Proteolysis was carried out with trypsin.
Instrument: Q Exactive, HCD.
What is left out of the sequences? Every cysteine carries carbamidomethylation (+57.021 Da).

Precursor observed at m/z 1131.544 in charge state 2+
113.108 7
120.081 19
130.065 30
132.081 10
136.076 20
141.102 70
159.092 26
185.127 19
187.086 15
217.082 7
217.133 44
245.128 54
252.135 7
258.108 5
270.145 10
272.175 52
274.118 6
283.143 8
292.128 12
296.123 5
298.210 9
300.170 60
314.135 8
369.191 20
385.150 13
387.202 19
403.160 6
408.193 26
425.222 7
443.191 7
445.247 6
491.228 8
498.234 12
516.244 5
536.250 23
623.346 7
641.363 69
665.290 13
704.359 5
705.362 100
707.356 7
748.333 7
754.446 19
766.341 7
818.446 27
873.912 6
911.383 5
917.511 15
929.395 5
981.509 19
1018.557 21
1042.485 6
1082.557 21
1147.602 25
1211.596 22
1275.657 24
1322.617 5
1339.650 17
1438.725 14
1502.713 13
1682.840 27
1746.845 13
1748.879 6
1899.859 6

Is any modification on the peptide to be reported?
Yes, oxidation on M15 and a heavy SILAC label on R17.

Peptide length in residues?
17 residues.

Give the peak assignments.
185.127 -> y1 | 298.210 -> y2 | 445.247 -> y3 | 705.362 -> y5 | 818.446 -> y6 | 981.509 -> y7 | 1082.557 -> y8 | 1211.596 -> y9 | 1339.650 -> y10 | 1502.713 -> y11 | 1746.845 -> y13 | 300.170 -> b2 | 387.202 -> b3 | 516.244 -> b4 | 641.363 -> y5-CH4SO | 754.446 -> y6-CH4SO | 917.511 -> y7-CH4SO | 1018.557 -> y8-CH4SO | 1147.602 -> y9-CH4SO | 1275.657 -> y10-CH4SO | 1438.725 -> y11-CH4SO | 1682.840 -> y13-CH4SO | 369.191 -> b3-H2O | 498.234 -> b4-H2O | 272.175 -> a2 | 217.082 -> int SE | 217.133 -> int PF-CO | 245.128 -> int PF | 258.108 -> int QE | 274.118 -> int WS | 292.128 -> int YQ | 296.123 -> int SEP-H2O | 314.135 -> int SEP | 385.150 -> int WSE-H2O | 403.160 -> int WSE | 408.193 -> int PFY | 536.250 -> int PFYQ | 665.290 -> int PFYQE | 766.341 -> int PFYQET | 120.081 -> immonium F | 136.076 -> immonium Y | 159.092 -> immonium W

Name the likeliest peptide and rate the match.
IWSEPFYQETYLPYM(+15.99)IR(+10.01) (confidence 99%)

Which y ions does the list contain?
y1, y2, y3, y5, y6, y7, y8, y9, y10, y11 and y13.